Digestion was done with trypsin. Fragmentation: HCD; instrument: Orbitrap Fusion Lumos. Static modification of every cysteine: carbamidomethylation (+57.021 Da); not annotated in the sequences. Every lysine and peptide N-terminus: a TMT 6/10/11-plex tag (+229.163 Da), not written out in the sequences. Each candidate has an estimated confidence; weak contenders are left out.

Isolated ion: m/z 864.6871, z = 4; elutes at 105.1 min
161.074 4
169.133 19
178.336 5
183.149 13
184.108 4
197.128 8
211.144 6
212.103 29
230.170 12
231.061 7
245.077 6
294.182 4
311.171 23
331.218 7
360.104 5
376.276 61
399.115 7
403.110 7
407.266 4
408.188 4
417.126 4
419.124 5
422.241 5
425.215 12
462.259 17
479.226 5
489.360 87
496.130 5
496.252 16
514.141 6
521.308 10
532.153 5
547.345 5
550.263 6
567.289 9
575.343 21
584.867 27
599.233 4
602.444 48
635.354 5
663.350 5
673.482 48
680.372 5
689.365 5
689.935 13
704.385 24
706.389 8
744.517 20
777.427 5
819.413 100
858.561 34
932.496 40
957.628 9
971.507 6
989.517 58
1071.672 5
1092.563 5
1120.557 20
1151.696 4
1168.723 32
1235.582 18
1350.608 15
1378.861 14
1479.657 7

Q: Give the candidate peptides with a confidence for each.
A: TMLEDLGMDDEGDDDPVPLPNVNAAILK (confident, 99%)

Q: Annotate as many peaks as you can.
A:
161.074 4 ?
169.133 19 internal PV-CO
178.336 5 ?
183.149 13 internal PL-CO
184.108 4 internal PN-CO
197.128 8 internal PV
211.144 6 internal PL
212.103 29 internal PN
230.170 12 tag ion
231.061 7 internal DD
245.077 6 internal ED
294.182 4 internal PVP
311.171 23 internal PNV
331.218 7 b1
360.104 5 internal DDE
376.276 61 y1
399.115 7 ?
403.110 7 internal GDDD
407.266 4 internal PVPL
408.188 4 ?
417.126 4 internal DDEG
419.124 5 internal GMDD
422.241 5 internal PLPN
425.215 12 internal PNVN
462.259 17 b2
479.226 5 ?
489.360 87 y2
496.130 5 ?
496.252 16 internal PNVNA
514.141 6 ?
521.308 10 internal PLPNV
532.153 5 ?
547.345 5 a3
550.263 6 ?
567.289 9 internal PNVNAA
575.343 21 b3
584.867 27 y9++
599.233 4 ?
602.444 48 y3
635.354 5 internal PLPNVN
663.350 5 ?
673.482 48 y4
680.372 5 ?
689.365 5 ?
689.935 13 y11++
704.385 24 b4
706.389 8 ?
744.517 20 y5
777.427 5 ?
819.413 100 b5
858.561 34 y6
932.496 40 b6
957.628 9 y7
971.507 6 b7-H2O
989.517 58 b7
1071.672 5 y8
1092.563 5 a8
1120.557 20 b8
1151.696 4 y9-NH3
1168.723 32 y9
1235.582 18 b9
1350.608 15 b10
1378.861 14 y11
1479.657 7 b11

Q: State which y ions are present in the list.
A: y1, y2, y3, y4, y5, y6, y7, y8, y9 and y11.

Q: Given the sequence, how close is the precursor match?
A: Using the theoretical m/z of 864.6886, one obtains an error of -1.7 ppm.